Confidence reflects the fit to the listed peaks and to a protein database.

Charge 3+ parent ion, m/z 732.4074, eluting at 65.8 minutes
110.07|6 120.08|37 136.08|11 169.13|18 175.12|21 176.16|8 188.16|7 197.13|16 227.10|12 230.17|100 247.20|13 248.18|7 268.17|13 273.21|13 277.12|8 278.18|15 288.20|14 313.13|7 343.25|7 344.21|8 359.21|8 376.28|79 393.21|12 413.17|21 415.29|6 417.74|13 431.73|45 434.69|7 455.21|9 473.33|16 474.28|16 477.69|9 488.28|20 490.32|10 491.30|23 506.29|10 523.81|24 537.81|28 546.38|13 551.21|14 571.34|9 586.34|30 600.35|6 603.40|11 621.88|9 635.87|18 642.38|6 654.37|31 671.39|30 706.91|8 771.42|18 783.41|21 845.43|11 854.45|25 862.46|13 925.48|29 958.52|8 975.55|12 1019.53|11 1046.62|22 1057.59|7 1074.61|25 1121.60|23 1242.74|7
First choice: [TMT6plex]-FAREEIVPVAAEYDK[TMT6plex]
Conf.: 99%
Chemical formula: C95[13C]8H161N21[15N]2O29
Bond coverage: 10 of 14
Precursor neutral mass: 2194.200 Da
Stretches of unproven order: F1-E5
Assigned peaks:
| m/z | ion |
|---|---|
| 120.08 | imm. F |
| 136.08 | imm. Y |
| 169.13 | VP-CO internal |
| 197.13 | VP internal |
| 230.17 | cleaved tag |
| 268.17 | PVA internal |
| 376.28 | y1+ |
| 431.73 | b5++ |
| 474.28 | y2-NH3+ |
| 488.28 | b6++ |
| 491.30 | y2+ |
| 537.81 | b7++ |
| 586.34 | b8++ |
| 635.87 | b9++ |
| 654.37 | y3+ |
| 671.39 | b10++ |
| 706.91 | b11++ |
| 783.41 | y4+ |
| 845.43 | b5-NH3+ |
| 854.45 | y5+ |
| 862.46 | b5+ |
| 925.48 | y6+ |
| 958.52 | b6-NH3+ |
| 975.55 | b6+ |
| 1046.62 | a7+ |
| 1057.59 | b7-NH3+ |
| 1074.61 | b7+ |
| 1121.60 | y8+ |

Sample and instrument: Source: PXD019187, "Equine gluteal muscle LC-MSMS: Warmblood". Origin (species): Equus caballus. The sample: strain: Warmblood; material: gluteus medius muscle; mixed groups: myofibrillar myopathy and control horses in one TMT10 set; extract: RIPA buffer protein extract, tryptic peptides. Proteolysis: trypsin. The measurements were made on Q Exactive HF.